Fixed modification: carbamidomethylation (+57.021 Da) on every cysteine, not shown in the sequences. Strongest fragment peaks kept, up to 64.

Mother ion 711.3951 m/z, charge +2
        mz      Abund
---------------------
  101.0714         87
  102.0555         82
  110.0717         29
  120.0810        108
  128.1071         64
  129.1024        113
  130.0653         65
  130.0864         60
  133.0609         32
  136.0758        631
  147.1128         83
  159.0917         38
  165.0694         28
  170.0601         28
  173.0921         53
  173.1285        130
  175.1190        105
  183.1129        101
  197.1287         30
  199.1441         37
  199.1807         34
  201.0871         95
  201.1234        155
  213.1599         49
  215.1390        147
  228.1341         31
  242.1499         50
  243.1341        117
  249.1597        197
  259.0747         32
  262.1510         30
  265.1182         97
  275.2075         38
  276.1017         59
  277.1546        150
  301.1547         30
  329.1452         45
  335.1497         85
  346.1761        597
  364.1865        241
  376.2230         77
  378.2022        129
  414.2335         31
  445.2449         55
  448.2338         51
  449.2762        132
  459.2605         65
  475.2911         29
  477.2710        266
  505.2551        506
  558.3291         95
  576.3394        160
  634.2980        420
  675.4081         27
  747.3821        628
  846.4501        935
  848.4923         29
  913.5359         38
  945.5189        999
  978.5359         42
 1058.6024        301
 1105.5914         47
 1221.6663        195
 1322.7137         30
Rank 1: VTYIVVLEGLCR
Confidence: almost certain
Could also be: nothing close
Matched intensity: 84%
Bond coverage: 11 of 11
Observed mass: 1420.776 Da
Peak assignments: 175.12 y1+, 335.15 y2+, 448.23 y3+, 505.26 y4+, 634.30 y5+, 747.38 y6+, 846.45 y7+, 945.52 y8+, 1058.60 y9+, 1221.67 y10+, 1322.71 y11+, 201.12 b2+, 364.19 b3+, 477.27 b4+, 576.34 b5+, 675.41 b6+, 183.11 b2-H2O+, 346.18 b3-H2O+, 459.26 b4-H2O+, 558.33 b5-H2O+, 173.13 a2+, 449.28 a4+, 199.14 internal-VV, 213.16 internal-IV, 215.14 internal-LE-CO, 243.13 internal-LE, 249.16 internal-YI-CO, 265.12 internal-TY, 277.15 internal-YI, 376.22 internal-YIV, 378.20 internal-TYI, 475.29 internal-YIVV, 102.06 E immonium, 136.08 Y immonium

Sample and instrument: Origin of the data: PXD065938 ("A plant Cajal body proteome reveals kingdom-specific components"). Organism(s): Nicotiana benthamiana. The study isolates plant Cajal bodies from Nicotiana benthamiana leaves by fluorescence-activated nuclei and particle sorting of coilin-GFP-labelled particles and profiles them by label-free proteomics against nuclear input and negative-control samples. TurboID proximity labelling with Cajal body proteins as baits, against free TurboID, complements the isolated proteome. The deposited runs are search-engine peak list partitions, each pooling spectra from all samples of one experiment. Protease used: trypsin. Multiply charged fragments may be listed at their singly charged m/z, since the data were charge-deconvoluted.